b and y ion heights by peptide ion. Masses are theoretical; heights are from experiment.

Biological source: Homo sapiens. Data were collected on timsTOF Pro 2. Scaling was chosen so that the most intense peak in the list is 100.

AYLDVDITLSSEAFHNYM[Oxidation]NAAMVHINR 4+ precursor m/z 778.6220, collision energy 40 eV
235.108 53 [b2]
402.246 65 [y3]
463.219 68 [b4]
513.269 64 [y9 2+]
539.305 100 [y4]
638.373 63 [y5]
668.318 80 [y11 2+]
677.314 60 [b6]
725.340 57 [y12 2+]
769.414 54 [y6]
790.398 53 [b7]
793.869 17 [y13 2+]
867.404 97 [y14 2+]
888.926 63 [b16 2+]
891.446 29 [b8]
902.922 68 [y15 2+]
911.488 37 [y8]
967.443 59 [y16 2+]
1010.959 63 [y17 2+]
1054.475 49 [y18 2+]
1111.017 52 [y19 2+]
1136.515 49 [b20 2+]
1161.541 42 [y20 2+]
1218.083 54 [y21 2+]
1275.597 7 [y22 2+]
1325.131 37 [y23 2+]
1335.630 14 [y11]
1382.645 38 [y24 2+]
1449.673 31 [y12]

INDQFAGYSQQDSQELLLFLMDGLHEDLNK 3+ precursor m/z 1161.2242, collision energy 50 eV
343.161 45 [b3]
463.241 42 [y8 2+]
471.220 66 [b4]
618.288 28 [b5]
618.309 47 [y5]
689.325 100 [b6]
716.350 69 [y12 2+]
746.347 54 [b7]
755.368 35 [y6]
772.893 41 [y13 2+]
829.435 53 [y14 2+]
909.410 25 [b8]
925.474 43 [y8]
996.442 27 [b9]
1124.501 19 [b10]
1171.541 12 [y10]
1179.586 47 [y20 2+]
1243.615 28 [y21 2+]
1284.625 31 [y11]
1287.131 65 [y22 2+]
1368.663 54 [y23 2+]
1397.174 43 [y24 2+]
1431.694 6 [y12]
1432.682 12 [b25 2+]
1432.692 13 [y25 2+]
1506.226 39 [y26 2+]
1582.677 19 [b14]
1611.258 6 [b28 2+]

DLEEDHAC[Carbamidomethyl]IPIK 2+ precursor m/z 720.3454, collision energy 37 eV
357.250 100 [y3]
701.401 85 [y6]
739.289 71 [b6]
838.460 23 [y7]
953.487 55 [y8]
1083.441 9 [b9]

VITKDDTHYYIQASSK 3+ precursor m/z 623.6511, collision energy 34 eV
480.245 65 [y8 2+]
537.267 100 [b9 2+]
548.775 55 [y9 2+]
599.299 57 [y10 2+]
796.420 39 [y7]
828.897 48 [y14 2+]
959.483 38 [y8]

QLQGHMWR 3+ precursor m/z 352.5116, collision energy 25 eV
315.152 57 [y4 2+]
343.663 32 [y5 2+]
361.198 38 [y2]
370.208 30 [b3]
492.239 94 [y3]
629.298 100 [y4]
686.319 53 [y5]
814.378 21 [y6]

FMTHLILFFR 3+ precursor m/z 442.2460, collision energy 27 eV
322.187 65 [y2]
469.256 62 [y3]
473.287 67 [y7 2+]
517.223 85 [b4]
582.340 55 [y4]
589.331 100 [y9 2+]
630.307 60 [b5]
695.424 57 [y5]
743.391 67 [b6]
808.508 46 [y6]
945.567 51 [y7]
1046.615 47 [y8]

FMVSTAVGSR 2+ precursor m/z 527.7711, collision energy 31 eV
279.116 40 [b2]
319.172 20 [y3]
418.241 17 [y4]
465.217 20 [b4]
489.278 18 [y5]
590.326 12 [y6]
677.358 100 [y7]
776.426 40 [y8]
793.391 5 [b8]
907.467 13 [y9]

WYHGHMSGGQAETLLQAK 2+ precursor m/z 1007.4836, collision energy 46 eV
487.209 53 [b3]
544.230 78 [b4]
572.377 78 [y5]
673.424 9 [y6]
812.330 100 [b6]
899.362 9 [b7]
1470.737 9 [y14]
1527.758 9 [y15]

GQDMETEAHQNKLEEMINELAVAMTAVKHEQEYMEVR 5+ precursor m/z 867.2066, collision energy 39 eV
534.270 29 [y4]
561.197 28 [b5]
621.246 58 [b11 2+]
662.245 4 [b6]
697.334 24 [y5]
759.872 32 [y12 2+]
806.357 19 [b14 2+]
810.396 39 [y13 2+]
862.325 35 [b8]
875.916 82 [y14 2+]
911.435 100 [y15 2+]
936.399 34 [b16 2+]
954.435 22 [y7]
960.969 29 [y16 2+]
992.941 35 [b17 2+]
996.487 18 [y17 2+]
999.384 38 [b9]
1049.962 42 [b18 2+]
1083.478 40 [y8]
1114.483 50 [b19 2+]
1127.442 4 [b10]
1171.025 60 [b20 2+]
1174.572 4 [y20 2+]
1206.544 51 [b21 2+]
1220.536 17 [y9]
1256.078 20 [b22 2+]
1296.635 28 [y22 2+]
1348.631 9 [y10]